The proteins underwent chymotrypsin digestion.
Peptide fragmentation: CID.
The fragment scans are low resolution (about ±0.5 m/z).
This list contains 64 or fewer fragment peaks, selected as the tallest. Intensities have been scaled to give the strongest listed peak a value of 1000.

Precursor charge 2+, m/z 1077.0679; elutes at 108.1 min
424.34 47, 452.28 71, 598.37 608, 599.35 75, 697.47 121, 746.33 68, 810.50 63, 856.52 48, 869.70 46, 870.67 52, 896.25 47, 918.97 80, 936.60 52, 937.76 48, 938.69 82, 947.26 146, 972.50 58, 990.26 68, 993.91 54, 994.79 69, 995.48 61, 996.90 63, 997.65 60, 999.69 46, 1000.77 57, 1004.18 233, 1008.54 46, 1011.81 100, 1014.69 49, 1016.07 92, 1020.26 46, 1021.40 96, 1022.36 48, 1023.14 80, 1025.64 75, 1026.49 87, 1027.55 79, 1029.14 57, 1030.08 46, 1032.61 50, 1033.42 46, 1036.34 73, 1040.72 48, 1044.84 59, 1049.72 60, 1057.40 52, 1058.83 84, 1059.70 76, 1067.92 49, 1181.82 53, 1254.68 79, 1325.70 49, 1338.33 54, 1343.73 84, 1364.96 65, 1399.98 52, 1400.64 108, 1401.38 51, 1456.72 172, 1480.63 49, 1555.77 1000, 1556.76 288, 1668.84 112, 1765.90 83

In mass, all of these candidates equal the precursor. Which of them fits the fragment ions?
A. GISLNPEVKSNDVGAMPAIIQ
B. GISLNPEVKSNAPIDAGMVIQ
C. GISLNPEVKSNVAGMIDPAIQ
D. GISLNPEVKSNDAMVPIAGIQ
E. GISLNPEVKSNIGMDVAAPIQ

Answer: D
Count of matched b and y ions: 9 for A, 8 for B, 8 for C, 16 for D and 10 for E.

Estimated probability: 99%
Annotation:
ion	m/z
y6	598.37
y7	697.47
y10	1014.69
y13	1343.73
y16	1668.84
b9	938.69
b10	1025.64
b12	1254.68
b14	1456.72
b15	1555.77
b17	1765.90
b18 2+	918.97
b20 2+	1004.18
b10-NH3	1008.54
y6 isotope	599.35
b15 isotope	1556.76